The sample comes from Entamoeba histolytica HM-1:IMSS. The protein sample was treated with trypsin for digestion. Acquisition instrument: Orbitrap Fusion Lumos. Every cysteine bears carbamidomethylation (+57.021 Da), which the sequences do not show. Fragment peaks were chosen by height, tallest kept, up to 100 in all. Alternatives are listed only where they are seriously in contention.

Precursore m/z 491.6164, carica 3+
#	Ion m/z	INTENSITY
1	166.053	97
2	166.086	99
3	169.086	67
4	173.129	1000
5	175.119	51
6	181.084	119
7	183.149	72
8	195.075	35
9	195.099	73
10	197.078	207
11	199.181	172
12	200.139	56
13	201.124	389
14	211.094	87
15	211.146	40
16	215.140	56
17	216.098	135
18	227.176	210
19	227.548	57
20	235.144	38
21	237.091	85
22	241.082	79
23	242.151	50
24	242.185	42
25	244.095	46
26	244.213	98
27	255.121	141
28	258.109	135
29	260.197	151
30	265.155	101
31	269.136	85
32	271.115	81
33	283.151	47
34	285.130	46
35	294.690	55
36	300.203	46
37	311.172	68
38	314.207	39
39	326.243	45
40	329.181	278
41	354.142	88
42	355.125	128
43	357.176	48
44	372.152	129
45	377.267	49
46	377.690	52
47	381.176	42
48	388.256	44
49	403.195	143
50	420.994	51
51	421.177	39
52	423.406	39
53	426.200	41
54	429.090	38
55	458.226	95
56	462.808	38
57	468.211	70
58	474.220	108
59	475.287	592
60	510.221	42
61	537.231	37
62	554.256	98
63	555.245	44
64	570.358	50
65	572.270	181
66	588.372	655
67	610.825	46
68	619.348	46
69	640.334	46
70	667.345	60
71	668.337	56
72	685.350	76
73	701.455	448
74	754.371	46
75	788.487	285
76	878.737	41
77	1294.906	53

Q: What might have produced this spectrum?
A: {"SLQENLSLLSQLK": 0.99}

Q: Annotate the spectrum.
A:
173.129	a2
199.181	LL-CO internal
201.124	b2
216.098	SQ internal
227.176	LL internal
242.151	LQ internal
242.185	y2-H2O
244.095	EN internal
258.109	QE internal
260.197	y2
294.690	y5²⁺
311.172	b3-H2O
314.207	LSL internal
329.181	b3
354.142	QEN-H2O internal
357.176	ENL internal
372.152	QEN internal
388.256	y3
458.226	b4
475.287	y4
554.256	b5-H2O
555.245	b5-NH3
570.358	y5-H2O
572.270	b5
588.372	y5
667.345	b6-H2O
685.350	b6
701.455	y6
754.371	b7-H2O
788.487	y7

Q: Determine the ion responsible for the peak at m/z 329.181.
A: That's b3 at m/z 329.181, in other words the first 3 residues (SLQ), charge 1+.

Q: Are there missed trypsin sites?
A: None were missed.

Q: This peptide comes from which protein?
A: Galactose/N-acetyl-D-galactosamine lectin heavy subunit 1 (hgl1, P32022), residues 230 to 242; it is shared, with other genes numbering 1.